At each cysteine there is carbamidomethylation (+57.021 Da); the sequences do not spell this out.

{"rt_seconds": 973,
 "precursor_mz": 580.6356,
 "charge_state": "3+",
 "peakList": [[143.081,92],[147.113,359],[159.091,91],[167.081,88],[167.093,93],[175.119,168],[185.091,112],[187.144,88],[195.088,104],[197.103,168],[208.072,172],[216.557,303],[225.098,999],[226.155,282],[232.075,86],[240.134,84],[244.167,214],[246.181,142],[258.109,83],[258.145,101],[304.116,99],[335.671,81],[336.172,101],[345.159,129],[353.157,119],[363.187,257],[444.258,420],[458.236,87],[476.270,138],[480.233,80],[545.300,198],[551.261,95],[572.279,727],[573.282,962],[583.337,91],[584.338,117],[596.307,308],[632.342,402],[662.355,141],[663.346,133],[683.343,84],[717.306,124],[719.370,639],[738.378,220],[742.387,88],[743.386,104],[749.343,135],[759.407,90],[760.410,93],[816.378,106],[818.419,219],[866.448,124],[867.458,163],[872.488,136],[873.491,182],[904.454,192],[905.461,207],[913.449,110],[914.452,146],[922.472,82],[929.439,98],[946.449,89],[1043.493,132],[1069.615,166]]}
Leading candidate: AAPKPDASPSVSSTPATR (prob. 0.99)
Molecular formula: C73H122N22O27
Monoisotopic mass: 1738.8850 Da
Precursor mass error: -0.0 ppm
Share of listed intensity explained: 33%
From protein: Treacle ribosome biosis factor 1 (TCOF1, E1BHU1)
Protein positions: 1198-1215
Ions assigned: b2+ (143.081) | y1+ (175.119) | b3+ (240.134) | y4+ (444.258) | y5+ (545.300) | y12-NH3++ (572.279) | int(PKPDAS) (596.307) | y6+ (632.342) | y7+ (719.370) | b8+ (738.378) | y15-NH3++ (742.387) | b9-NH3+ (818.419) | b10-H2O+ (904.454) | y9+ (905.461) | b10+ (922.472)
Probably co-isolated: SHQNTQEGGHWLSEK, 3+, precursor 579.94. Ions: y1+ (147.113) | b2+ (225.098) | b3+ (353.157) | y3+ (363.187) | y4+ (476.270) | y5+ (662.355) | y8+ (913.449)

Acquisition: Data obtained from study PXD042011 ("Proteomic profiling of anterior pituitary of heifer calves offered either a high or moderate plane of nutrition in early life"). The sample derives from Bos taurus. The study asks how an enhanced plane of nutrition in early life affects the anterior pituitary proteome of heifer calves. Calves were fed a high or moderate plane of nutrition from 3 to 21 weeks of age. Anterior pituitary tissue was then harvested for label-free proteomics. Sample details: material: anterior pituitary; time: 21 weeks of age. The peptides result from digestion with trypsin. The measurements used Q Exactive HF as the mass spectrometer and HCD for fragmentation.